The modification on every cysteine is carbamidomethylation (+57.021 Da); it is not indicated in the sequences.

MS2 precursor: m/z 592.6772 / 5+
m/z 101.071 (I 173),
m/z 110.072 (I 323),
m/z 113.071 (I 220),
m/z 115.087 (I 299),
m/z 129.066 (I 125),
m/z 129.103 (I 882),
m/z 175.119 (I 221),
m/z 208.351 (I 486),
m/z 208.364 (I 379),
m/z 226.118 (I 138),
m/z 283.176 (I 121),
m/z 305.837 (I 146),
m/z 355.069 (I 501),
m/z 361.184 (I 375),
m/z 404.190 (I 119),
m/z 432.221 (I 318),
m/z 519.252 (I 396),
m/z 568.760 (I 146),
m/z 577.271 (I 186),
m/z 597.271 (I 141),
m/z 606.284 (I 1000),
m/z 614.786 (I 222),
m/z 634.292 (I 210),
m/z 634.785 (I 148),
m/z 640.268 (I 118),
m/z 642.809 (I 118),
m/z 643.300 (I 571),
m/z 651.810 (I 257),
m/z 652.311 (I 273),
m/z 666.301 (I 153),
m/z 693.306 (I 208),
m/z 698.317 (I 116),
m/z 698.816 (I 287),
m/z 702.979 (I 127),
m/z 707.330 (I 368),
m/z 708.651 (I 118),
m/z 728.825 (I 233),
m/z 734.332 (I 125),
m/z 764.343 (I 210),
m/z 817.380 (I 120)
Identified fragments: y1 +R at 175.119, y3 +GE at 361.184, y4 +A at 432.221, y5 +S at 519.252, y6 +S at 606.284, y23+++ at 764.343, b12++ at 614.786, b13++ +G at 643.300, b14++ +Q at 707.330, b18+++ at 577.271, y13-NH3++ at 693.306, y14-NH3++ at 728.825, b13-H2O++ at 634.292, b13-NH3++ at 634.785, b14-H2O++ at 698.317, b14-NH3++ at 698.816, b15-NH3++ at 734.332, a1 at 101.071, AG internal at 129.066, Imm-H at 110.072
Match: QSGTRHTQTSSGGQAASSHEQ[Deamidated]ARSSAGER as its M+2 isotope
Est. probability: 75%
Runners-up: QSGTRHTQTSSGGQ[Deamidated]AASSHEQARSSAGER as its M+2 isotope (prob. 10%)
Protein match: Filaggrin (FLG, P20930)

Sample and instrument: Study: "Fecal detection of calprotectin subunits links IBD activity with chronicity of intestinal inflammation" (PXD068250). The sample derives from Homo sapiens. The peptides result from digestion with trypsin. Peptides were fragmented with HCD and the spectra were recorded on Orbitrap Eclipse.